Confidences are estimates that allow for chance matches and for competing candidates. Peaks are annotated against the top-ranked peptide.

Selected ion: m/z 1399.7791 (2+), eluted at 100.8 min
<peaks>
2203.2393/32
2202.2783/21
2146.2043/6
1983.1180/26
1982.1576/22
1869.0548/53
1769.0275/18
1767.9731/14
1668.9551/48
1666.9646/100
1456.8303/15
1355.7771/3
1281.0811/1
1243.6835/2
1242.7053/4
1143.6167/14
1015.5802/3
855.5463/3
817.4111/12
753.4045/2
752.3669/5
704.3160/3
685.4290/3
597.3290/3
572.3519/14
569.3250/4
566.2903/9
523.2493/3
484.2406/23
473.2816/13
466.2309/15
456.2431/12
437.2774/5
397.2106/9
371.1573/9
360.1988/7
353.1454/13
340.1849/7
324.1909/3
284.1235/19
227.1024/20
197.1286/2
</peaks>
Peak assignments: [(227.1024, "internal PE"), (284.1235, "internal GPE"), (340.1849, "internal PEI"), (360.1988, "y3"), (371.1573, "internal SGPE"), (397.2106, "internal GPEI"), (456.2431, "a5"), (466.2309, "b5-18"), (473.2816, "y4"), (484.2406, "b5"), (572.3519, "y5"), (597.3290, "b6"), (685.4290, "y6"), (817.4111, "b8"), (855.5463, "y8"), (1015.5802, "y9"), (1143.6167, "y10"), (1242.7053, "y11"), (1355.7771, "y12"), (1456.8303, "y13"), (1666.9646, "y15"), (1869.0548, "y17"), (1982.1576, "y18")]
Peptide candidates:
* ISGPEIGYITTPITLVQC(+57.02)GLIVLGQR 99%
Mods: carbamidomethylation on C18 | Calculated monoisotopic mass: 2797.5412 Da | Intensity explained: 64% | Bond coverage: 15 of 25 | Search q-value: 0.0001 | Precursor neutral mass: 2797.544 Da

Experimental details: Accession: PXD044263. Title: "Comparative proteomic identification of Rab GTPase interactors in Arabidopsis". Sample source (organism): Arabidopsis thaliana. Sample details: strain: Col-0; material: roots; treatment: naphthyl acetic acid; dose: 5 µM; time: 3 days after treatment (17 days growth); medium: 0.3x Murashige and Skoog, 1% sucrose, liquid; extract: anti-GFP co-immunoprecipitation of crosslinked microsomes. The digest was prepared with trypsin. The instrument in this experiment was Q Exactive.